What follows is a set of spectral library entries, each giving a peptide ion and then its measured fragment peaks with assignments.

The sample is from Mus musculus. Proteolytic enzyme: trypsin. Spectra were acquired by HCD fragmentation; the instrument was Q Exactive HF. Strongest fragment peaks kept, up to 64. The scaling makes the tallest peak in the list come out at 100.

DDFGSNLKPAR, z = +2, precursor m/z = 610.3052
120.08	74	immonium F
129.10	82	?
130.09	12	?
136.08	17	?
147.08	6	?
147.11	17	?
149.04	9	?
158.09	6	y1-NH3
159.09	33	?
169.13	6	?
173.09	6	?
173.13	15	?
175.12	51	y1
185.06	12	?
185.16	6	?
187.11	5	?
189.09	7	?
199.07	7	?
200.14	8	?
201.12	21	?
203.07	7	a2
205.10	6	?
216.10	8	?
217.08	9	?
221.08	20	?
226.12	7	?
228.13	8	?
231.06	10	b2
235.14	6	?
239.09	11	?
244.09	7	?
245.10	17	?
281.05	7	?
285.01	15	?
299.06	13	?
302.10	100	?
304.16	12	?
310.14	6	?
326.18	6	y3-NH3
329.12	7	?
333.19	18	?
343.21	57	y3
355.07	71	?
368.23	8	?
393.23	7	y7++
415.04	6	?
421.74	6	y8++
426.17	30	?
438.76	7	?
471.30	21	y4
495.28	22	y9++
546.29	18	?
584.39	11	y5
591.29	8	?
592.28	9	?
661.31	9	?
698.43	12	y6
755.38	6	?
762.36	28	?
785.46	7	y7
842.48	24	y8
860.46	8	?
875.45	11	?
902.45	6	?
Estimated probability: 99%

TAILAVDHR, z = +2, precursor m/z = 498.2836
120.08	23	?
129.10	61	?
130.09	27	?
136.08	19	?
143.12	6	?
145.10	46	a2
147.11	20	?
155.12	7	?
156.08	7	?
158.09	9	y1-NH3
159.08	18	?
166.06	8	?
169.13	8	?
173.09	42	b2
175.12	81	y1
183.11	10	?
185.13	9	?
185.16	28	?
187.07	7	?
187.14	38	?
195.09	6	?
199.18	19	?
201.12	10	?
213.16	8	?
215.14	9	?
217.14	12	?
225.10	13	?
226.12	7	?
227.18	8	?
260.20	8	?
284.10	10	?
284.16	7	?
286.18	20	b3
288.20	7	?
301.13	16	?
303.21	8	?
306.12	6	?
306.16	34	?
312.14	7	?
312.18	100	y2
341.18	9	?
341.22	14	?
342.17	9	?
347.23	7	?
348.19	8	?
355.70	7	y6++
435.20	7	?
453.21	17	?
480.26	10	?
481.24	6	?
489.77	6	parent-NH3++
526.27	10	y4
533.30	9	?
543.35	15	?
549.24	9	?
597.31	40	y5
632.38	6	?
678.29	12	?
710.39	34	y6
718.35	8	?
779.44	12	?
780.46	7	?
823.48	14	y7
858.49	7	?
Estimated probability: 99%

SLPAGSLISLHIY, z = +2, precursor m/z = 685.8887
120.08	38	?
129.10	20	?
130.09	14	?
136.08	18	immonium Y
141.10	69	?
147.11	14	?
157.13	9	?
159.09	13	?
169.10	60	?
173.13	100	a2
175.12	9	?
181.06	20	?
183.15	39	?
198.09	20	AGS-H2O internal
201.12	20	b2
211.14	15	?
215.14	15	?
216.10	10	AGS internal
223.11	8	?
223.16	13	?
226.08	23	?
226.12	31	PAG internal
227.07	10	?
243.13	17	?
244.09	17	?
251.15	34	?
295.14	12	?
295.17	14	y2
313.15	21	PAGS internal
324.12	26	?
338.18	22	SLH internal
398.24	8	a5
408.22	25	b5-H2O
424.75	13	?
426.24	13	b5
432.23	38	y3
438.75	61	?
446.28	13	?
451.27	25	ISLH internal
477.25	7	?
495.29	9	?
539.32	11	PAGSLI internal
564.35	15	?
585.83	19	y11++
590.33	13	?
608.34	10	b7-H2O
626.35	8	b7
632.34	16	y5
708.41	14	?
721.42	12	b8-H2O
739.43	9	b8
745.42	15	y6
779.44	8	?
821.49	13	?
858.48	24	?
876.50	18	?
892.52	9	?
915.50	29	?
1002.56	22	y9
1073.60	13	y10
1125.63	8	?
1126.63	11	?
1170.66	13	y11
1171.65	7	?
Estimated probability: 99%

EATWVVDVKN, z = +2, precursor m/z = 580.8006
120.08	36	?
129.07	8	?
129.10	100	?
130.05	8	?
130.07	8	?
130.09	11	?
133.06	8	y1
136.08	30	?
141.10	8	?
143.12	9	?
147.11	16	?
148.06	8	?
155.08	16	?
156.08	10	?
159.08	10	?
159.09	46	immonium W
159.11	14	?
166.09	7	?
173.09	27	a2
173.13	10	?
175.12	24	?
183.08	11	b2-H2O
183.11	11	?
183.15	13	?
185.16	8	?
187.07	10	?
187.09	9	?
187.11	15	?
187.14	10	?
197.13	11	?
199.18	16	?
200.14	20	?
201.09	11	b2
201.12	23	?
215.14	11	?
228.14	9	?
228.17	16	?
235.12	15	?
260.14	13	?
261.16	32	y2
263.11	23	?
268.13	8	?
268.17	13	?
272.17	9	?
274.19	15	?
280.13	8	?
284.12	11	b3-H2O
288.13	20	?
298.14	13	?
314.17	21	VVD internal
331.17	8	?
360.22	16	y3
419.74	18	?
424.20	9	?
442.21	10	?
452.19	10	?
468.27	15	?
470.20	11	b4-H2O
475.25	11	y4
574.32	14	y5
673.39	13	y6
701.42	9	?
745.38	9	?
932.49	8	?
Estimated probability: 99%